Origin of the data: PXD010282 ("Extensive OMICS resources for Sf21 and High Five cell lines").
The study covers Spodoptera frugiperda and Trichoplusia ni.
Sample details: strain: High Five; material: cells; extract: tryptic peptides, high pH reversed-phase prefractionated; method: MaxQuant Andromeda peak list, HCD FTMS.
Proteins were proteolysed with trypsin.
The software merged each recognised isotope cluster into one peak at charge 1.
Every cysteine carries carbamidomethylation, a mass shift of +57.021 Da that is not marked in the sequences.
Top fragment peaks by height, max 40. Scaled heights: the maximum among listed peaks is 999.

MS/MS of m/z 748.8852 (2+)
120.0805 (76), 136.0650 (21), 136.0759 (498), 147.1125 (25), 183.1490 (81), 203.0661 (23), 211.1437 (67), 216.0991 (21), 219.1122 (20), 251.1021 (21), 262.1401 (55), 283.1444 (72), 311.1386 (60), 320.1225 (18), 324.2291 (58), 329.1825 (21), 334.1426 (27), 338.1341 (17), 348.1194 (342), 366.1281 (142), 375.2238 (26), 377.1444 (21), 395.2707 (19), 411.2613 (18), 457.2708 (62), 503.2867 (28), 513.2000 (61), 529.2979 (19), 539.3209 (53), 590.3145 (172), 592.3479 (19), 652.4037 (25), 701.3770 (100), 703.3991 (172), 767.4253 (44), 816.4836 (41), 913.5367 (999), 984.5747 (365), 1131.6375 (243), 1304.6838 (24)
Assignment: DSYFAPILSQLDK [50%]; else DSYFAPIISQLDK [50%]
Leucine and isoleucine cannot be told apart here.
Ions assigned (top candidate):
147.1125  y1
262.1401  y2
375.2238  y3
503.2867  y4
590.3145  y5
703.3991  y6
816.4836  y7
913.5367  y8
457.2708  y8^2+
984.5747  y9
1131.6375  y10
203.0661  b2
366.1281  b3
513.2000  b4
348.1194  b3-H2O
338.1341  a3
183.1490  PI-CO internal
211.1437  PI internal
216.0991  SQ internal
219.1122  FA internal
251.1021  SY internal
283.1444  YF-CO internal
311.1386  YF internal
324.2291  PIL internal
329.1825  LSQ internal
411.2613  PILS internal
539.3209  PILSQ internal
652.4037  PILSQL internal
120.0805  imm F
136.0759  imm Y